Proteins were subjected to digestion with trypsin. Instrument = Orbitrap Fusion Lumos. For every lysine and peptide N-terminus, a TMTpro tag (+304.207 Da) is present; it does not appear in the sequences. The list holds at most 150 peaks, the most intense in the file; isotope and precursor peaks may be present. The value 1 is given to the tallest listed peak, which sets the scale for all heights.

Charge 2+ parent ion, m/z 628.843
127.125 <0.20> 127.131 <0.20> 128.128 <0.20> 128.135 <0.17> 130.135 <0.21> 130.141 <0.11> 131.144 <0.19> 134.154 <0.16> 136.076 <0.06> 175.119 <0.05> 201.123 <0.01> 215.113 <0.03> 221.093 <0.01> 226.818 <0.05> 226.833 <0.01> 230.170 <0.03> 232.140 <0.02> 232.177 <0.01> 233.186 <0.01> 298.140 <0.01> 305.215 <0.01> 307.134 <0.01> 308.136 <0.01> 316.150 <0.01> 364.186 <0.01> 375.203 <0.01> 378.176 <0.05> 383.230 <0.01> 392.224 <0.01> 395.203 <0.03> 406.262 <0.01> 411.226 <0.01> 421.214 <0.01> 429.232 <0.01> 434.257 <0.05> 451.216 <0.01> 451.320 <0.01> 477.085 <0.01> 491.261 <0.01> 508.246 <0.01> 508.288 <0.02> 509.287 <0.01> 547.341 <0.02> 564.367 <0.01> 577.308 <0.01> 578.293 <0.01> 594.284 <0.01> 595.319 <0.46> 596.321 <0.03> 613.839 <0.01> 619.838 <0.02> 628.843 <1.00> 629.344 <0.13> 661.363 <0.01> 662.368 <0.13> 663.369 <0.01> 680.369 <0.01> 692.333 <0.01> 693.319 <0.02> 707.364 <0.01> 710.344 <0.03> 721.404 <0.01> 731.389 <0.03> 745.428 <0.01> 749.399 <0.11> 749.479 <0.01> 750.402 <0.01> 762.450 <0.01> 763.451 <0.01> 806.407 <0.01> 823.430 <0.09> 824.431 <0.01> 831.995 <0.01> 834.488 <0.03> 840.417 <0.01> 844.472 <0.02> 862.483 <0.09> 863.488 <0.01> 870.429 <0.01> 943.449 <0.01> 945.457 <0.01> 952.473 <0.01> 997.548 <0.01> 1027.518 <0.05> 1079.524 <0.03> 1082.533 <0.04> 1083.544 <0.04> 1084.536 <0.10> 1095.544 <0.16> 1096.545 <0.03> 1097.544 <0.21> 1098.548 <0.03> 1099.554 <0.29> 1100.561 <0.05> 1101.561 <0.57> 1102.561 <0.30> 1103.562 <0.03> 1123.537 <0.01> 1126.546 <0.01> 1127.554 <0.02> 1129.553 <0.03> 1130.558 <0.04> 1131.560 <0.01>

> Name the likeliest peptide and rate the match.
  ELDSLYGR [0.99]

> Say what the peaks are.
tag reporter = 127.125, tag reporter = 127.131, tag reporter = 128.128, tag reporter = 128.135, tag reporter = 130.135, tag reporter = 130.141, tag reporter = 131.144, tag reporter = 134.154, immonium Y = 136.076, y1 = 175.119, internal-SL = 201.123, y2-17 = 215.113, internal-YG = 221.093, y2 = 232.140, internal-LDS-18 = 298.140, cleaved tag = 305.215, internal-LDS = 316.150, internal-SLY = 364.186, y3-17 = 378.176, y3 = 395.203, a1 = 406.262, internal-LDSL = 429.232, b1 = 434.257, y4-17 = 491.261, y4 = 508.288, y4 isotope = 509.287, b2 = 547.341, y5-18 = 577.308, y5-17 = 578.293, y5 = 595.319, y5 isotope = 596.321, parent-18^2 = 619.838, parent^2 = 628.843, parent^2 isotope = 629.344, b3 = 662.368, b3 isotope = 663.369, y6-18 = 692.333, y6-17 = 693.319, y6 = 710.344, a4 = 721.404, b4-18 = 731.389, b4 = 749.399, b4 isotope = 750.402, y7-17 = 806.407, y7 = 823.430, y7 isotope = 824.431, a5 = 834.488, b5-18 = 844.472, b5 = 862.483, b5 isotope = 863.488